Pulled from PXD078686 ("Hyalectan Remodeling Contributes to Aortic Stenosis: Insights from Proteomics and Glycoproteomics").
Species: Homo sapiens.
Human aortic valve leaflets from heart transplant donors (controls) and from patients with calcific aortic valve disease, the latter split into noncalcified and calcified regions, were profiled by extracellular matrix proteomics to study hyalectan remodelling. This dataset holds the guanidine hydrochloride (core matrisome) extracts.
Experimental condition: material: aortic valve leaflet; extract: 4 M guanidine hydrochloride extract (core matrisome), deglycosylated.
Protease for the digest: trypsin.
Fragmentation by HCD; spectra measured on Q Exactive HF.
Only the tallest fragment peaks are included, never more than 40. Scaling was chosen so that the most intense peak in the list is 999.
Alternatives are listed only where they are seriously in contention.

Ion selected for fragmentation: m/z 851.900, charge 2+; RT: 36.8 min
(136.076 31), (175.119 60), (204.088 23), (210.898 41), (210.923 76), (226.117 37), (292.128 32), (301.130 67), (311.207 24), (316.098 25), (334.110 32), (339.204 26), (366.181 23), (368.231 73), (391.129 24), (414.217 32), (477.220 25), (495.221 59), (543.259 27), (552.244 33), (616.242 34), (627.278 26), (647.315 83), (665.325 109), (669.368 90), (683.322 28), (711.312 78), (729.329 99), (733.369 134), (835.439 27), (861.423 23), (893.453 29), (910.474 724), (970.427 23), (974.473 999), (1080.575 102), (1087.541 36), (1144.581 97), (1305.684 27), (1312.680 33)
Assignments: y1 (175.119), y10-H2O++ (543.259), b8-H2O (711.312), b8 (729.329), y9 (974.473)
Ranking: {"[+42.0106]-AAAAAMAEQESARNGGR": 0.60}
Precursor neutral mass: 1701.785 Da